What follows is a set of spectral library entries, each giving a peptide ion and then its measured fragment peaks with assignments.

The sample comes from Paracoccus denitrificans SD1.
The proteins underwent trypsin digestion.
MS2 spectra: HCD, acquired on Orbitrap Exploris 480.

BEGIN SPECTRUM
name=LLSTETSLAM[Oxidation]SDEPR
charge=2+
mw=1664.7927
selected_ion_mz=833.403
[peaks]
129.102 : 5
171.077 : 12 = internal ST-H2O
175.119 : 6 = y1
189.087 : 7 = internal ST
199.181 : 100 = a2
213.087 : 4 = internal TE-H2O
227.175 : 54 = b2
231.098 : 5 = internal TE
236.210 : 4
239.115 : 11
245.128 : 5
272.171 : 60 = y2
284.159 : 4
296.197 : 12 = b3-H2O
300.120 : 19 = internal STE-H2O
314.208 : 19 = b3
318.130 : 4 = internal STE
337.149 : 4
392.199 : 5
397.244 : 7 = b4-H2O
401.167 : 6
401.215 : 23 = y3
413.204 : 4
419.178 : 7 = internal STET
431.214 : 5 = internal LSTE
463.235 : 5
496.241 : 6
514.249 : 4
526.287 : 4 = b5-H2O
532.259 : 4
544.294 : 4 = b5
595.290 : 37
601.286 : 6
603.275 : 25 = y5
686.310 : 12 = y6-CH4SO
696.343 : 7
711.316 : 6 = y13-H2O^2
714.367 : 11 = b7-H2O
750.309 : 34 = y6
757.352 : 28 = y7-CH4SO
792.404 : 4
798.365 : 5
815.392 : 35
816.353 : 5
821.343 : 75 = y7
824.904 : 4
870.428 : 15 = y8-CH4SO
934.433 : 38 = y8
946.497 : 4
957.468 : 23 = y9-CH4SO
958.449 : 4
1003.461 : 4 = y9-H2O
1021.460 : 64 = y9
1058.505 : 34 = y10-CH4SO
1122.511 : 75 = y10
1187.560 : 7 = y11-CH4SO
1233.537 : 5 = y11-H2O
1251.551 : 33 = y11
1288.605 : 6 = y12-CH4SO
1352.602 : 25 = y12
1375.628 : 28 = y13-CH4SO
1403.614 : 5
1421.626 : 4 = y13-H2O
1439.631 : 46 = y13
END SPECTRUM
Assignment confidence: 99%

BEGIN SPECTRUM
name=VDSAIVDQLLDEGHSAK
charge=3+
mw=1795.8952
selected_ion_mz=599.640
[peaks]
129.102 : 14 = y1-H2O
133.060 : 5
136.076 : 30
143.081 : 5
143.118 : 8
147.112 : 11 = y1
157.134 : 10 = internal AI-CO
159.076 : 5 = internal SA
169.097 : 27
169.134 : 4
175.119 : 13
185.129 : 10 = internal AI
185.164 : 17 = internal IV-CO
187.071 : 4 = internal EG
187.108 : 41 = a2
199.181 : 12
207.112 : 12
213.160 : 5 = internal IV
215.103 : 55 = b2
217.136 : 10
244.092 : 16 = internal DQ
256.092 : 23 = internal DSA-H2O
272.160 : 26 = internal SAI
274.103 : 22 = internal DSA
284.124 : 14 = b3-H2O
302.134 : 12 = b3
305.181 : 10 = y3
326.170 : 5
327.170 : 20
343.164 : 16
345.222 : 15
354.165 : 76
355.168 : 100
357.177 : 4 = internal DQL
387.187 : 18 = internal DSAI
409.208 : 17
410.211 : 35
456.246 : 12 = internal IVDQ
458.308 : 14
468.244 : 9 = b5-H2O
470.258 : 5 = internal DQLL
486.263 : 10
499.260 : 19 = y5
540.773 : 12 = y10-NH3^2
571.393 : 5
606.795 : 10 = y11^2
607.297 : 10 = y11^2 M+1
628.304 : 26 = y6
656.329 : 25 = y12^2
712.870 : 14 = y13^2
725.329 : 5
735.387 : 5
743.331 : 57 = y7
757.453 : 4
791.909 : 9 = y15^2
827.920 : 5
828.414 : 12 = b8
849.415 : 11 = y16^2
856.413 : 62 = y8
969.503 : 31 = y9
1080.525 : 10 = y10-NH3
1097.550 : 10 = y10
1212.578 : 43 = y11
1311.652 : 28 = y12
END SPECTRUM
Assignment confidence: 99%

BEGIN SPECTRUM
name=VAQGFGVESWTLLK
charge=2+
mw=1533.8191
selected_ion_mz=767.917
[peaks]
110.072 : 14
120.081 : 44 = imm F
129.102 : 36 = y1-H2O
130.087 : 7 = y1-NH3
136.076 : 21
143.118 : 46 = a2
147.113 : 36 = y1
159.092 : 21 = imm W
168.077 : 5
171.113 : 50 = b2
175.119 : 20
183.077 : 7
185.165 : 6
186.087 : 25 = internal QG
188.139 : 6
200.103 : 34 = internal AQ
203.115 : 6
205.098 : 11 = internal GF
240.098 : 5
257.125 : 19 = internal AQG
260.196 : 28 = y2
271.175 : 6 = a3
272.123 : 5
272.170 : 6
285.120 : 13
285.155 : 5
286.139 : 15 = internal GVE
299.170 : 25 = b3
304.165 : 14 = internal FGV
316.128 : 14
333.154 : 17 = internal QGF
356.193 : 23 = b4
359.171 : 6
373.148 : 21
373.281 : 16 = y3
376.197 : 14
404.190 : 10 = internal AQGF
444.224 : 18
458.241 : 10
472.217 : 14
474.329 : 24 = y4
475.266 : 10
543.250 : 5 = b6-NH3
660.406 : 13 = y5
673.858 : 41 = y12-H2O^2
674.359 : 43 = y12-NH3^2
682.851 : 5
720.364 : 6
747.442 : 35 = y6
748.436 : 16
755.368 : 5
807.394 : 6
876.483 : 63 = y7
879.442 : 5
975.553 : 23 = y8
1017.526 : 12
1032.573 : 100 = y9
1062.561 : 5
1063.540 : 13
1136.506 : 20
1179.639 : 42 = y10
1236.661 : 94 = y11
1347.678 : 13
1364.703 : 6
END SPECTRUM
Assignment confidence: 99%

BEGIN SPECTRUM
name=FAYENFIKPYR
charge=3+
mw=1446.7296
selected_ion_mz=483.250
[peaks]
102.055 : 2 = imm E
103.054 : 3
110.072 : 6
120.081 : 100 = imm F
129.102 : 6
136.076 : 20 = imm Y
147.113 : 2
157.134 : 1
159.092 : 1
169.061 : 1
175.119 : 6 = y1
186.087 : 5
191.118 : 24 = a2
199.181 : 1
207.113 : 9 = internal AY-CO
219.113 : 9 = b2
227.103 : 1
234.124 : 2 = internal NF-CO
235.107 : 5 = internal AY
237.123 : 2
242.186 : 1 = internal IK
244.093 : 2 = internal EN
262.118 : 2 = internal NF
265.118 : 8 = internal YE-CO
293.113 : 6 = internal YE
384.218 : 1
391.161 : 1 = internal ENF
407.156 : 5 = internal YEN
412.245 : 2 = y6^2
418.209 : 2 = y3-NH3
435.235 : 19 = y3
460.753 : 1 = y7-NH3^2
469.266 : 8 = y7^2
488.295 : 1
524.783 : 3 = y8-H2O^2
526.226 : 3
533.787 : 8 = y8^2
546.311 : 1
549.243 : 1
554.224 : 2 = internal YENF
563.329 : 14 = y4
584.338 : 1
615.319 : 20 = y9^2
622.293 : 1
625.261 : 2 = b5
642.329 : 1 = y10-NH3^2
650.838 : 12 = y10^2
676.414 : 13 = y5
687.451 : 1
823.480 : 6 = y6
920.502 : 3 = y7-NH3
921.483 : 1
937.526 : 9 = y7
1049.542 : 2 = y8-NH3
1066.570 : 5 = y8
END SPECTRUM
Assignment confidence: 99%

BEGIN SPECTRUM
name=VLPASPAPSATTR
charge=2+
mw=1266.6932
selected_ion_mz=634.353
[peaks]
88.937 : 4
97.361 : 3
97.367 : 3
102.055 : 2
110.072 : 8
115.087 : 17
129.102 : 11
130.086 : 6
136.076 : 5
141.102 : 21 = internal PA-CO
143.082 : 19
145.061 : 5
147.113 : 7
159.077 : 3 = internal AS
169.097 : 51 = internal PA
173.092 : 5 = internal AT
173.129 : 2
175.119 : 5 = y1
185.092 : 2 = internal SP
185.165 : 28 = a2
200.103 : 6
205.100 : 2
213.160 : 15 = b2
215.085 : 2
226.118 : 3
228.135 : 2
233.095 : 3
238.118 : 16 = internal PAS-H2O
256.129 : 68 = internal PAS
262.140 : 5
287.135 : 3
314.153 : 2
316.671 : 13 = y6^2
333.176 : 4
352.191 : 3 = y7^2
355.198 : 3
400.715 : 11 = y8^2
404.214 : 6
424.219 : 6 = internal PASPA
435.227 : 18 = y9-H2O^2
444.232 : 19 = y9^2
505.262 : 13
513.277 : 4
519.272 : 13 = y11-H2O^2
528.278 : 56 = y11^2
553.758 : 6
584.817 : 6 = y12^2
604.327 : 7
625.289 : 5
632.336 : 35 = y6
643.329 : 2
703.378 : 8 = y7
705.379 : 13
771.388 : 3
800.425 : 100 = y8
887.459 : 43 = y9
923.447 : 4
933.438 : 5
935.441 : 7
958.496 : 21 = y10
980.476 : 8
981.453 : 5
1055.549 : 32 = y11
1124.522 : 9
END SPECTRUM
Assignment confidence: 99%